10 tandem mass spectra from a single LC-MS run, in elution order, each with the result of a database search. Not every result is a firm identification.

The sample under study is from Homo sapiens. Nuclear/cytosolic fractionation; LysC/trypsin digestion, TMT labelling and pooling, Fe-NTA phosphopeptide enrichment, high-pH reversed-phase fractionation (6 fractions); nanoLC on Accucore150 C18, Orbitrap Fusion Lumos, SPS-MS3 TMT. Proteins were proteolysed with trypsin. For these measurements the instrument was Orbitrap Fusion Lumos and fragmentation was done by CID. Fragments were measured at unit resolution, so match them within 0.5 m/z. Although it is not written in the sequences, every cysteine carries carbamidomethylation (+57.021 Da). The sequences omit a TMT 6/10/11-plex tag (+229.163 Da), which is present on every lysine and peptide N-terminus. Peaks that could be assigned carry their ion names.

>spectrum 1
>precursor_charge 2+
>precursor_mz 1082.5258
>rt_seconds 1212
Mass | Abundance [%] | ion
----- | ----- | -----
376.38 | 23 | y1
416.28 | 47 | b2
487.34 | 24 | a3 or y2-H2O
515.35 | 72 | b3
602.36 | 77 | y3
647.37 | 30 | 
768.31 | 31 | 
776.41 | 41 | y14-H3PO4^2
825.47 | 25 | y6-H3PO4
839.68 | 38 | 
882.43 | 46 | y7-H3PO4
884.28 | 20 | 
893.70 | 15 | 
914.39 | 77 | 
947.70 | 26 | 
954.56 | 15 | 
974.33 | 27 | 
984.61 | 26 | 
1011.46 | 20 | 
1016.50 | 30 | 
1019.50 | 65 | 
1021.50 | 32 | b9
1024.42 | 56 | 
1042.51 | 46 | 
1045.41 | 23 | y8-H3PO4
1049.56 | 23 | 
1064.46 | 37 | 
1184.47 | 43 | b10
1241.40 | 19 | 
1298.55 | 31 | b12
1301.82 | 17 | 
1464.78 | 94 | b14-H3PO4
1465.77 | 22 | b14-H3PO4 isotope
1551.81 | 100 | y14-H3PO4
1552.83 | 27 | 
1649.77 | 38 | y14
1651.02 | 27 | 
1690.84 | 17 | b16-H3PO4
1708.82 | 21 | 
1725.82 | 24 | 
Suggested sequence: GEVPGGSAHYGGPS[+79.9663]PEK 99%
Modifications: phosphorylation on S14 | Theoretical neutral mass: 2163.0403 Da

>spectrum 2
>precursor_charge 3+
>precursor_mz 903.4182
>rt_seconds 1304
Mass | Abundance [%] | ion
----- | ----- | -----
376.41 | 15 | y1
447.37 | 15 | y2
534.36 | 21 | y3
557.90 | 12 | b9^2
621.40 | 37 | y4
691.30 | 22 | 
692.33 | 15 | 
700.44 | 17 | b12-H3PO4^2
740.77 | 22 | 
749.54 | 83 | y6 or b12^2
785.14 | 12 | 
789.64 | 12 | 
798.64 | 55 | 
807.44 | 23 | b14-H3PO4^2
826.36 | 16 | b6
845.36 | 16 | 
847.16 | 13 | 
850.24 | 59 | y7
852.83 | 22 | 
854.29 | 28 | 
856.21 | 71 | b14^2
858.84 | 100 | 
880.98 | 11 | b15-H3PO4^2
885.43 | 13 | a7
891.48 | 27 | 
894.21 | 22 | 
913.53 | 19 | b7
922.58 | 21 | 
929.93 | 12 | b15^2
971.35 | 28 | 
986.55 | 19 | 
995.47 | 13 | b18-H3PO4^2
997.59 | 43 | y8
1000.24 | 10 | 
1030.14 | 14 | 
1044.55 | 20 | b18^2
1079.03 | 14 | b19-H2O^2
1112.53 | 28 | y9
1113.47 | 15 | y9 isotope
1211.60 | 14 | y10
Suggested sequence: TEGTAHSSNTS[+79.9663]DVDFTGASSAK 55%; or TEGTAHSSNT[+79.9663]SDVDFTGASSAK 30%; or TEGTAHSS[+79.9663]NTSDVDFTGASSAK 10%
Localization is not certain.

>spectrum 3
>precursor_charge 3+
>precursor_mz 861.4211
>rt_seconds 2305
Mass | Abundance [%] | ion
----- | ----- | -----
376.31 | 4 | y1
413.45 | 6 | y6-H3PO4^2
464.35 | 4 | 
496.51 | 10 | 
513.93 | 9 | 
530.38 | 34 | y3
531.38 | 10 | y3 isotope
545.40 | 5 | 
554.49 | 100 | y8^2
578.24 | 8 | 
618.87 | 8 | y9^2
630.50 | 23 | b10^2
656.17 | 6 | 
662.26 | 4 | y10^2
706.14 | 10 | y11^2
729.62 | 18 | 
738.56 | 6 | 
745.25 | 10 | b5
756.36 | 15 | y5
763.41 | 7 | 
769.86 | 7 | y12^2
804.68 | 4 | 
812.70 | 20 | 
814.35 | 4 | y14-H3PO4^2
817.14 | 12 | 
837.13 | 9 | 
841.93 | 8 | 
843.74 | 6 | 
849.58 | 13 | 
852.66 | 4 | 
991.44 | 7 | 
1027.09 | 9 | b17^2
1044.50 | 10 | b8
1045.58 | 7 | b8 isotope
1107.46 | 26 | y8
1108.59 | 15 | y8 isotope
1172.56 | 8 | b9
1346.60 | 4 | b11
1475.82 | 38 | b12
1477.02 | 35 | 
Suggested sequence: MQAGQISVQSSEPSS[+79.9663]PEPGK 75%; or MQAGQISVQSSEPS[+79.9663]SPEPGK 20%
Localization is not certain.

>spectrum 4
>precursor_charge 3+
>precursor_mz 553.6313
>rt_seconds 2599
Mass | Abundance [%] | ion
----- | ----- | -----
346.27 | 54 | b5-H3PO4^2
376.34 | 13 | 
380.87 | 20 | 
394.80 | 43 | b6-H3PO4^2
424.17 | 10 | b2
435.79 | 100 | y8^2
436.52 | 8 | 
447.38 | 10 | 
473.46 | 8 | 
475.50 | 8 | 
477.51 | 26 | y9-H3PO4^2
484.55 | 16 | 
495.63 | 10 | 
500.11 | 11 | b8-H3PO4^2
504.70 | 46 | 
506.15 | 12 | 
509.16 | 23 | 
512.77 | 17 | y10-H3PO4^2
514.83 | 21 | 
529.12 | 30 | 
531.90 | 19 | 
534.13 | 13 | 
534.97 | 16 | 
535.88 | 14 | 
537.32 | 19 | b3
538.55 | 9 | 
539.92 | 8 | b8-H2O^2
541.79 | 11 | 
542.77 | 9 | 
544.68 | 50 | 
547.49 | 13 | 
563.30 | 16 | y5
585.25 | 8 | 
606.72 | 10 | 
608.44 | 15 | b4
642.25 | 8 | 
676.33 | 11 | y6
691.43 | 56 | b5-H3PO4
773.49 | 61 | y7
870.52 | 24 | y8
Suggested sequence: HGLAT[+79.9663]PPLSSTLR 99%
Modifications: phosphorylation on T5 | Theoretical neutral mass: 1657.8756 Da

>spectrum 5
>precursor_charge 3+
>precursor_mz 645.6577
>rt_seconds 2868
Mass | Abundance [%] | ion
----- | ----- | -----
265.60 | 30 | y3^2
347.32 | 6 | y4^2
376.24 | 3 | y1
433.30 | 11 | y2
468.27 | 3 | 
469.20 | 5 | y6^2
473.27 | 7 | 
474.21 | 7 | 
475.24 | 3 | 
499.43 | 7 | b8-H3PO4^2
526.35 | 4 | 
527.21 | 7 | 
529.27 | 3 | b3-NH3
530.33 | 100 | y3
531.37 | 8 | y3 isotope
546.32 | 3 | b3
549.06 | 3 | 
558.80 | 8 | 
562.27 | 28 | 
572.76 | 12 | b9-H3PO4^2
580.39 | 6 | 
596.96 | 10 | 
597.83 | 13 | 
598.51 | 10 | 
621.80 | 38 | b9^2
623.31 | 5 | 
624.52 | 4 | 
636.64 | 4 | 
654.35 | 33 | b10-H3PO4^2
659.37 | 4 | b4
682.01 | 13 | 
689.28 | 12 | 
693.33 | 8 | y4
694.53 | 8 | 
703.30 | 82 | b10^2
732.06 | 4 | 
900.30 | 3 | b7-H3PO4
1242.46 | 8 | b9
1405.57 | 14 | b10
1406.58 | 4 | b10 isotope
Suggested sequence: TSQLGDS[+79.9663]PFYPGK 99%
Modifications: phosphorylation on S7 | Theoretical neutral mass: 1933.9592 Da

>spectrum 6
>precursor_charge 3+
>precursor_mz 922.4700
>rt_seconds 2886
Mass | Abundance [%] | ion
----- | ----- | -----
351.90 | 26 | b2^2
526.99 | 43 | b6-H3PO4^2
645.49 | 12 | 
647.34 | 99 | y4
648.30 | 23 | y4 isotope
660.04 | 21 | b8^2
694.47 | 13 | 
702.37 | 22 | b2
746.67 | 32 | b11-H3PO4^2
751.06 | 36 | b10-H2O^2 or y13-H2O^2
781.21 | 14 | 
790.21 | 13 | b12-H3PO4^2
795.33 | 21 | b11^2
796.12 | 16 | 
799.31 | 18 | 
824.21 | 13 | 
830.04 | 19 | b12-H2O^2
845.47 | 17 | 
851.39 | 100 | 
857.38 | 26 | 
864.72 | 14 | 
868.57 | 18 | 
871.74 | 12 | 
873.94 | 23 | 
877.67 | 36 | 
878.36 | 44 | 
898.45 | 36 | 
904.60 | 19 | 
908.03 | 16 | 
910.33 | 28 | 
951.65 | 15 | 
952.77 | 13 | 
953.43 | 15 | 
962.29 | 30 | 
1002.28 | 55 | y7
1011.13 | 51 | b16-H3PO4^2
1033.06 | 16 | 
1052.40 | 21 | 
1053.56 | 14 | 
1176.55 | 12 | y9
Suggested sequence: KDAPIS[+79.9663]PASIASSSST[+79.9663]PSSK 60%; or KDAPIS[+79.9663]PASIASSSS[+79.9663]TPSSK 15%; or KDAPIS[+79.9663]PASIASSS[+79.9663]STPSSK 5%
Localization is not certain.

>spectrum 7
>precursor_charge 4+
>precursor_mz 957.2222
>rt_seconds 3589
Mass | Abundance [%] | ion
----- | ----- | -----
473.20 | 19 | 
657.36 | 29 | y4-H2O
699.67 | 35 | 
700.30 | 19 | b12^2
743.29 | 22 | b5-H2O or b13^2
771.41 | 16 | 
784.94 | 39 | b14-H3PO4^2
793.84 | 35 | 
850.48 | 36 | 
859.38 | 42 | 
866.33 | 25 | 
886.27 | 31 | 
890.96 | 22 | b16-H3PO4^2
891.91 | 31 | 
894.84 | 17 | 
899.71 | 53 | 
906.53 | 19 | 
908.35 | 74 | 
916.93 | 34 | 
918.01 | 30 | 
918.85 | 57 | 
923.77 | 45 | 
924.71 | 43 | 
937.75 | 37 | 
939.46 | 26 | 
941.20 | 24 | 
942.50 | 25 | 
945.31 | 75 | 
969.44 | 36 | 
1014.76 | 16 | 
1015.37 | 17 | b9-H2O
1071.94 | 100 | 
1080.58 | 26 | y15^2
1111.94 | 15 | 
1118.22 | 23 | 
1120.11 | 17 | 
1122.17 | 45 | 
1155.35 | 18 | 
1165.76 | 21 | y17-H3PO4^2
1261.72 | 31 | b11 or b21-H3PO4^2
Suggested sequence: SEDSIAGSGVEHST[+79.9663]PDTEPGKEESWVSIK 40%; or SEDSIAGSGVEHSTPDTEPGKEESWVS[+79.9663]IK 30%; or SEDSIAGSGVEHS[+79.9663]TPDTEPGKEESWVSIK 5%
Localization is not certain.

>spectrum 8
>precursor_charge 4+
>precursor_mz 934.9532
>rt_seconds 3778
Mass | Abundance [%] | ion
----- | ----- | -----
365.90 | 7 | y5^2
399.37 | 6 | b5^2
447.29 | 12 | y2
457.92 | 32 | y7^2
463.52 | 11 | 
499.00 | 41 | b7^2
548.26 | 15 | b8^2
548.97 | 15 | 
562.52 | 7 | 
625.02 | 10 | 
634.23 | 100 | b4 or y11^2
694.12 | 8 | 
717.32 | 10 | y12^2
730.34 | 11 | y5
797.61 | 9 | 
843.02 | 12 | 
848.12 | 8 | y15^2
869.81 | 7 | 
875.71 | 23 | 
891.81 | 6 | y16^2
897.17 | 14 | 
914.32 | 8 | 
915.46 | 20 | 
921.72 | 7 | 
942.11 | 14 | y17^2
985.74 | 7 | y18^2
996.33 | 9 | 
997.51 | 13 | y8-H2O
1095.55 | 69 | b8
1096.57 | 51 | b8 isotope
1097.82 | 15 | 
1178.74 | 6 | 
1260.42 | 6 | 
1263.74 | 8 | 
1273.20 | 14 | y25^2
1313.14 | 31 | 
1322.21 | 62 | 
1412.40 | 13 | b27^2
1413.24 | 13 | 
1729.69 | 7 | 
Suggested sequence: AYLGYQAVPSGSSGSLSTSSSSS[+79.9663]PPGTPSPADAK 65%

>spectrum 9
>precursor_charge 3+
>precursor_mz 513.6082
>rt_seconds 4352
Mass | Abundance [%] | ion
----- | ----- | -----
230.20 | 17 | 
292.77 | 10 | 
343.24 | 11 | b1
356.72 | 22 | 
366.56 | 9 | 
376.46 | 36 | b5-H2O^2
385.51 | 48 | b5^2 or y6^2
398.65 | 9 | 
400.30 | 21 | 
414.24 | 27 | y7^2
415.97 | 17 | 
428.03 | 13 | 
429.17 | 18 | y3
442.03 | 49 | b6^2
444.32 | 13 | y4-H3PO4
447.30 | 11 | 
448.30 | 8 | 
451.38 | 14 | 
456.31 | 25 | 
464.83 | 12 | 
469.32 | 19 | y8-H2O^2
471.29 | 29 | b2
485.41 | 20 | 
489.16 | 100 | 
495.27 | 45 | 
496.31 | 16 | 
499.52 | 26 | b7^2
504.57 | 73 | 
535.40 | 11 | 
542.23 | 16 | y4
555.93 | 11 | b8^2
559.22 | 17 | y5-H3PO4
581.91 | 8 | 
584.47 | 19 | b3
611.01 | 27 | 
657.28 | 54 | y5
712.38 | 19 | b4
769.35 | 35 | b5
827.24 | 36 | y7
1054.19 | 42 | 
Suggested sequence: LQLQGLDLSS[+79.9663]R 75%; or LQLQGLDLS[+79.9663]SR 25%
Localization is not certain.

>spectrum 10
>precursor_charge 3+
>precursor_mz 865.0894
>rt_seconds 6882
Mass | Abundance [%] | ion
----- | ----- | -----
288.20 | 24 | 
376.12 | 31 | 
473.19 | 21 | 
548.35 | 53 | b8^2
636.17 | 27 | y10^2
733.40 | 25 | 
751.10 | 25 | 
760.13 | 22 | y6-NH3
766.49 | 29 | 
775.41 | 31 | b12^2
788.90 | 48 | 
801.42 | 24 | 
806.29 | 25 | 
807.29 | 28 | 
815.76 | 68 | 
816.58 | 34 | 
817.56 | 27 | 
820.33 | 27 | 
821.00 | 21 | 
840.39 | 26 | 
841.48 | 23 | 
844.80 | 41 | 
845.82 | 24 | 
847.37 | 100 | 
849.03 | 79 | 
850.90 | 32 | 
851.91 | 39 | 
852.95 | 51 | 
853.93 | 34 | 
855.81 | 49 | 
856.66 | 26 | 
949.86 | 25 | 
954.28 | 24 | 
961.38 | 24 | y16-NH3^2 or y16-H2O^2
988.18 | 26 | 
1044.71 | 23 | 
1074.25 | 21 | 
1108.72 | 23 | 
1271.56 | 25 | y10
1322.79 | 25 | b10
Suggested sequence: ALQLILDVLNPETS[+79.9663]EDENDR 30%; or ALQLILDVLNPET[+79.9663]SEDENDR 25%
Localization is not certain.